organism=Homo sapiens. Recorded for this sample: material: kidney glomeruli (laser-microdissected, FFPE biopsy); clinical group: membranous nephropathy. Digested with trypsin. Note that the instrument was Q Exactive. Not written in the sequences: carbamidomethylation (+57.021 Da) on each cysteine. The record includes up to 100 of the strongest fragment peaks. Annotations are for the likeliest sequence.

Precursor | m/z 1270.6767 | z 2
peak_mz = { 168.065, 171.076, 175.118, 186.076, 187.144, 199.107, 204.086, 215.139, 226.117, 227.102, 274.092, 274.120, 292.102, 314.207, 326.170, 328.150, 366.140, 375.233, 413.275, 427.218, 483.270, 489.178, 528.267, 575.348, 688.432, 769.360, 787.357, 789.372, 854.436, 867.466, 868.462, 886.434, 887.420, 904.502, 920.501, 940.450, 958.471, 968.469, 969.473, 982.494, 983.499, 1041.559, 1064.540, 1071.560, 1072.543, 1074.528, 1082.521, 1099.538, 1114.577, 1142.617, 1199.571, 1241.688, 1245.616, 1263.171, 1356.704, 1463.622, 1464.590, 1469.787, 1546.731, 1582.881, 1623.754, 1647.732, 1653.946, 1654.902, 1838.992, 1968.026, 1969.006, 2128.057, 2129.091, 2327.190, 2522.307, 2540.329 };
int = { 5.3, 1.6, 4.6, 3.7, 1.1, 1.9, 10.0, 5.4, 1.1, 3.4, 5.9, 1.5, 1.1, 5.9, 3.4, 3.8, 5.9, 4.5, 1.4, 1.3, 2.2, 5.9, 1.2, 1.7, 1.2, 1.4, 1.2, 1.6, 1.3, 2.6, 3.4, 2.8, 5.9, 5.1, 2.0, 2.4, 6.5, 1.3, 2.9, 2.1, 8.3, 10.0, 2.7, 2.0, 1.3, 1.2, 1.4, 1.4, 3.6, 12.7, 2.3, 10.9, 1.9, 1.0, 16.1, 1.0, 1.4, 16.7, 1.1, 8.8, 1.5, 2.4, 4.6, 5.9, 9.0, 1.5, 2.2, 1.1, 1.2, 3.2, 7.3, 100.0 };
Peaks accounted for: 175.12 [y1], 187.14 [a2], 215.14 [b2], 314.21 [b3], 375.23 [y3], 413.28 [b4], 575.35 [y5], 688.43 [y6], 887.42 [b8], 904.50 [y8], 940.45 [b9-18], 958.47 [b9], 983.50 [b18^2+], 1041.56 [y9], 1064.54 [y19^2+], 1071.56 [b10], 1142.62 [y10], 1241.69 [y11], 1356.70 [y12], 1469.79 [y13], 1582.88 [y14], 1653.95 [y15], 1838.99 [y17], 1968.03 [y18], 2128.06 [y19], 2540.33 [precursor]
What it could be:
1. TLVVCEGQALLDVTHSELTVTVR - very high, 99%
Calculated mass: 2539.3316 Da
Precursor mass error: +2.9 ppm
From protein: Laminin subunit alpha-5 (LAMA5, O15230)
Protein's organism: Homo sapiens
Precursor neutral mass: 2539.339 Da
Order not fixed by the main ion series: T1-L2, G7-Q8, S16-E17, T19-V20, T21-V22